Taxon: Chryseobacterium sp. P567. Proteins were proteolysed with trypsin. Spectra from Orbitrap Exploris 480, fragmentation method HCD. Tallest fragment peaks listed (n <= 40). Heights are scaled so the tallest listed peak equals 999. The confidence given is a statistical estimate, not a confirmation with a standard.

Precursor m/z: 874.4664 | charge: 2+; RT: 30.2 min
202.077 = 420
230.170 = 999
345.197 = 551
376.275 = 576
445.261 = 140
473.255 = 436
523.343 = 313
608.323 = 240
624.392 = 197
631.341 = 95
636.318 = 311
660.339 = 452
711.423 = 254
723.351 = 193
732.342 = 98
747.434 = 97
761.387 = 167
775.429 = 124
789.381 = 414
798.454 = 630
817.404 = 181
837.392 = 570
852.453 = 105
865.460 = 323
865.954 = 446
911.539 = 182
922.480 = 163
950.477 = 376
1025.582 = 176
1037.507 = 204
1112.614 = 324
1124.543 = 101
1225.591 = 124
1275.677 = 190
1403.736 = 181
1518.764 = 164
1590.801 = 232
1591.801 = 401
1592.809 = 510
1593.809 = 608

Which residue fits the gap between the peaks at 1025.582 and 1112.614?
A residue mass of 87.032, that of serine (S), matches the observed gap of 87.032.

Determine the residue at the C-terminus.
K = lysine.

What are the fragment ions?
376.28: y1 +K[+229.1629]; 523.34: y2 +F; 624.39: y3 +T; 711.42: y4 +S; 798.45: y5 +S; 911.54: y6 +I; 1025.58: y7 +N; 1112.61: y8 +S; 1275.68: y9 +Y; 1403.74: y10 +Q; 345.20: b1 +[+229.1629]-D; 473.26: b2 +Q; 636.32: b3 +Y; 723.35: b4 +S; 837.39: b5 +N; 950.48: b6 +I; 1037.51: b7 +S; 1124.54: b8 +S; 1225.59: b9 +T; 445.26: a2; 608.32: a3; 922.48: a6; 865.46: p-H2O++; 865.95: p-NH3++; 230.17: tag ion

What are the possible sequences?
[+229.1629]-DQYSNISSTFK[+229.1629]
P(correct): 0.99
Lower-ranked matches: none

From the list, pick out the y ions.
y1, y2, y3, y4, y5, y6, y7, y8, y9 and y10.

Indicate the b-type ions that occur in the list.
b1, b2, b3, b4, b5, b6, b7, b8 and b9.